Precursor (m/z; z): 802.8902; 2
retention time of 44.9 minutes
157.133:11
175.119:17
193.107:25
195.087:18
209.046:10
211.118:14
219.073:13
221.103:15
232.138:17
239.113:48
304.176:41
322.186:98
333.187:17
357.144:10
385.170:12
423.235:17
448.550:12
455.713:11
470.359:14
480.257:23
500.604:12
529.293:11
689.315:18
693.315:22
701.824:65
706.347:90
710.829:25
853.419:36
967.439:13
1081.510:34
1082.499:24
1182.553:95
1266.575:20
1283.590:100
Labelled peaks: 157.133 (a2) | 175.119 (y1) | 211.118 (internal HT-CO) | 221.103 (internal HT-H2O) | 232.138 (y2) | 239.113 (internal HT) | 304.176 (b3-H2O) | 322.186 (b3) | 333.187 (y3) | 423.235 (b4) | 480.257 (y4) | 689.315 (y6-NH3) | 701.824 (y12-H2O^2) | 706.347 (y6) | 710.829 (y12^2) | 853.419 (y7) | 1081.510 (y9) | 1182.553 (y10) | 1266.575 (y11-NH3) | 1283.590 (y11)
Call: ALHTTNNFPEFTGR, confident
Chemical formula: C71H105N21O22
Mass error: -5.3 ppm
Share of listed intensity explained: 79%
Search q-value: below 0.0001
Protein match: Glutamate synthase [NADPH] small chain (gltD, A0A0K2GGQ9)
Species: Nitrospira moscoviensis

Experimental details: The sample was taken from Nitrospira moscoviensis. The enzyme used for digestion was trypsin. The peptides were measured on Q Exactive.